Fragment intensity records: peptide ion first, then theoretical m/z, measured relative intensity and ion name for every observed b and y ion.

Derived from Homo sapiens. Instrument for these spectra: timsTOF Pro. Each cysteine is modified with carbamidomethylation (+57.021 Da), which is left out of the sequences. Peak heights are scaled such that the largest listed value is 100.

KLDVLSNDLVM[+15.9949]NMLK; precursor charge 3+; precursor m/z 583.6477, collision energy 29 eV
328.703 100 (b6^2)
443.237 87 (b8^2)
456.282 57 (b4)
505.280 31 (y4)
547.273 12 (y9^2)
569.366 57 (b5)
652.316 34 (y5)
656.398 35 (b6)
751.384 53 (y6)
770.441 40 (b7)
801.915 32 (b14^2)
864.468 46 (y7)
885.468 88 (b8)
979.495 52 (y8)
998.552 32 (b9)
1097.620 56 (b10)
1180.570 26 (y10)

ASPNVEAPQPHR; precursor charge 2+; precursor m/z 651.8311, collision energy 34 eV
312.178 39 (y2)
370.172 27 (b4)
409.231 37 (y3)
537.289 27 (y4)
598.283 33 (b6)
634.342 33 (y5)
705.379 49 (y6)
834.422 100 (y7)
894.432 35 (b9)
933.490 11 (y8)
1047.533 4 (y9)
1144.586 29 (y10)

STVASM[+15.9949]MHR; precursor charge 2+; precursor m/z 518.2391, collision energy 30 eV
288.155 70 (b3)
443.218 54 (y3)
677.286 100 (y5)
748.323 38 (y6)
847.391 13 (y7)

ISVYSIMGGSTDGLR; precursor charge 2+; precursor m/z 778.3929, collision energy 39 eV
300.192 43 (b3)
345.224 38 (y3)
463.255 14 (b4)
648.331 32 (y6)
705.353 30 (y7)
762.374 100 (y8)
893.415 72 (y9)
1006.499 30 (y10)
1093.531 26 (y11)
1096.534 32 (b11)
1256.594 23 (y12)
1355.662 14 (y13)